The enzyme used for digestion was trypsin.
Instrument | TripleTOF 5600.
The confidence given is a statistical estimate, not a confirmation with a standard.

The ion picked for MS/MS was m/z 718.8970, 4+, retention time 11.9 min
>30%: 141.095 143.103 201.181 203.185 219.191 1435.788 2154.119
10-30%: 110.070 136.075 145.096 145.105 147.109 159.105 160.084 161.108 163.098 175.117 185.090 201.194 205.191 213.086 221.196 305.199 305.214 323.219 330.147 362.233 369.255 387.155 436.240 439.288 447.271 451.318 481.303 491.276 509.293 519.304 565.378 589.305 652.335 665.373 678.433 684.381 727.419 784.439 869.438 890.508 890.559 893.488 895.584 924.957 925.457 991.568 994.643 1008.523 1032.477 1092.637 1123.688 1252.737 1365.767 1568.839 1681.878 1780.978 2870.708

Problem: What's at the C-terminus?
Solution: Lysine, symbol K.

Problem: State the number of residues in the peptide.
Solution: 18 residues.

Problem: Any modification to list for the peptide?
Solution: Yes. The peptide carries the following: an iTRAQ 8-plex tag on the N-terminus, an iTRAQ 8-plex tag on K1 and an iTRAQ 8-plex tag on K18.

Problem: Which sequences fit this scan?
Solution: (+304.21)-K(+304.21)ASVEENSNNVTTPDLNK(+304.21) (confidence 0.99)

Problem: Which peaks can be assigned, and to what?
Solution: {"b8-H2O": 1435.788, "y1": 451.318, "b10": 1681.878, "b6": 1252.737, "cleaved tag": 305.214, "b5": 1123.688, "b8++": 727.419, "y5": 890.508, "b1++": 369.255, "b3": 895.584, "y6": 991.568, "b9++": 784.439, "b4": 994.643, "b3-H2O++": 439.288, "b11": 1780.978, "y7": 1092.637, "y3": 678.433}

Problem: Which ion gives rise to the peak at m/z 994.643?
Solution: That's b4 at m/z 994.643, in other words the first 4 residues (KASV), charge 1+.

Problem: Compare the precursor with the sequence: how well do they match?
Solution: By calculation the m/z is 718.8999, which means an error of -4.1 ppm.

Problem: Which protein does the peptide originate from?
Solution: SAP domain-containing protein (Ahy_A10g050154, A0A445B8P8), residues 350 to 367; number of other genes with the same peptide: 1.

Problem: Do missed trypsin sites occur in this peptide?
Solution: Missed after K1; count 1.